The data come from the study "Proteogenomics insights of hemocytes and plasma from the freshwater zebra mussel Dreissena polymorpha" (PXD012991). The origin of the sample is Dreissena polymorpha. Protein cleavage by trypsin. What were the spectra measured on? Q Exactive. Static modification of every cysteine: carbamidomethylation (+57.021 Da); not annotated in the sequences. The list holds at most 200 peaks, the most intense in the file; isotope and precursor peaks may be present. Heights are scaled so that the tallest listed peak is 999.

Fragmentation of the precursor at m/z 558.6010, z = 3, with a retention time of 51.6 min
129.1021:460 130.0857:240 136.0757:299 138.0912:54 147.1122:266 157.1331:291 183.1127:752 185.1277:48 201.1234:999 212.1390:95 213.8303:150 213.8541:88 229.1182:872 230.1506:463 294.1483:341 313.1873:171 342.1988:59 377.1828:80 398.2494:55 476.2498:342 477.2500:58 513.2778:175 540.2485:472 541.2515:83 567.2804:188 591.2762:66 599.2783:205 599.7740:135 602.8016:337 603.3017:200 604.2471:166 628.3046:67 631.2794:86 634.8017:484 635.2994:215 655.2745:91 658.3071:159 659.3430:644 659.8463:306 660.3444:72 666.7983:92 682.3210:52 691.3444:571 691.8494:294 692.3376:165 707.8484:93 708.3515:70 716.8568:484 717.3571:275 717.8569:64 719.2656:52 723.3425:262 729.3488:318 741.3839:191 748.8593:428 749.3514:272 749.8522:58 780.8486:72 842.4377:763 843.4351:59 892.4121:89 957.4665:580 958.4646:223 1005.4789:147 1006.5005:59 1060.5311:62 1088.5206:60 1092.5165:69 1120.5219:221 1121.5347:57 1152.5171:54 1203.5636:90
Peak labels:
147.1122  y1 +K
294.1483  y2 +M[+15.9949]
604.2471  y4 +YM[+15.9949]
719.2656  y5 +D
631.2794  y10^2+
666.7983  y11^2+ +A
723.3425  y12^2+ +L
780.8486  y13^2+ +D
229.1182  b2 +LD
342.1988  b3 +L
741.3839  b7
129.1021  y1-H2O
130.0857  y1-NH3
230.1506  y2-CH4SO
377.1828  y3-CH4SO
540.2485  y4-CH4SO
655.2745  y5-CH4SO
599.2783  y10-CH4SO^2+
634.8017  y11-CH4SO^2+
691.3444  y12-CH4SO^2+
748.8593  y13-CH4SO^2+
682.3210  b12-NH3^2+
201.1234  a2
398.2494  int(LAGR)
136.0757  immonium Y
541.2515  y4-CH4SO iso1
635.2994  y11-CH4SO^2+ iso1
691.8494  y12-CH4SO^2+ iso1
Possible identities:
* LDLAGRDLTDYM[+15.9949]M[+15.9949]K 99%
PTMs: oxidation on M12 and oxidation on M13 | Elemental formula: C70H116N18O25S2 | Theoretical neutral mass: 1672.7800 Da | Bond coverage: 9 of 13 | Precursor neutral mass: 1672.781 Da | Order not shown by the fragments: G5-D7, L8-T9, Y11-M12